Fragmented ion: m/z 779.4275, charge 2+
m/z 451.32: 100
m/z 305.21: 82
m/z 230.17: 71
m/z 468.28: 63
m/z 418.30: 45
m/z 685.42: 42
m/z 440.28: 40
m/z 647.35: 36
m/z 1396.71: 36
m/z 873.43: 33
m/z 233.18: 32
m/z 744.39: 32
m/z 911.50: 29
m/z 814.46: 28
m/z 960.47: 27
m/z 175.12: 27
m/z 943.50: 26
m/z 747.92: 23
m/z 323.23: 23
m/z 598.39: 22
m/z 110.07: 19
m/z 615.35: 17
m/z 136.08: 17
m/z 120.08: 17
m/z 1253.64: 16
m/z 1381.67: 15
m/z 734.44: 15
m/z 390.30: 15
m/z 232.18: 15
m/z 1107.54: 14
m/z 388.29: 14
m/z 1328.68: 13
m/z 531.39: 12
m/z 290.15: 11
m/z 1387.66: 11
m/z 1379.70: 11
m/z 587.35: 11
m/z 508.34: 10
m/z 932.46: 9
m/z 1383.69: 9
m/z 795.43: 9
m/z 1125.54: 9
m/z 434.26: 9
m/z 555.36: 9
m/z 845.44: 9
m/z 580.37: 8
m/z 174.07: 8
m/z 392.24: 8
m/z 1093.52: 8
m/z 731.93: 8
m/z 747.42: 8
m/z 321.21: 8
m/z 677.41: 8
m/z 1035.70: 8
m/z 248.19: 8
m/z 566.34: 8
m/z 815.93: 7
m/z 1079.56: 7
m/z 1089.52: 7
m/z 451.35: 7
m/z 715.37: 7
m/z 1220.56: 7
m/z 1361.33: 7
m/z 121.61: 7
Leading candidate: (tmtpro)-YFEESFK(tmtpro)
Probability correct: 99%
Chemical formula: C62[13C]14H110N10[15N]4O20 | Mass error: +2.1 ppm | Backbone bonds with an ion: 6 of 6 | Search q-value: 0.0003 | Source protein: Pre-mRNA-splicing factor SYF1 (Xab2, Q9DCD2) | Precursor neutral mass: 1556.840 Da | Order not shown by the fragments: none
Explained peaks: 120.08 [imm(F)]; 136.08 [imm(Y)]; 305.21 [whole tag]; 440.28 [a1]; 451.32 [y1]; 468.28 [b1]; 587.35 [a2]; 598.39 [y2]; 615.35 [b2]; 685.42 [y3]; 744.39 [b3]; 814.46 [y4]; 845.44 [a4]; 873.43 [b4]; 943.50 [y5]; 960.47 [b5]; 1089.52 [b6-H2O]; 1107.54 [b6]

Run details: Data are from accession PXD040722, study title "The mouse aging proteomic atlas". The sample was obtained from Mus musculus. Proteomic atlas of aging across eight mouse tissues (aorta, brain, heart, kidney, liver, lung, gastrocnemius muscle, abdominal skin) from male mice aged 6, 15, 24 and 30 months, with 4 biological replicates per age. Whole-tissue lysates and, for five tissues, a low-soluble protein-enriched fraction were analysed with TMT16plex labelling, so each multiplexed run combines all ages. The sample: strain: C57BL/6J; genotype: wild type; mixed in run: ages 6, 15, 24 and 30 months. Peptides were produced with trypsin as the protease. Note that the instrument was Orbitrap Fusion Lumos.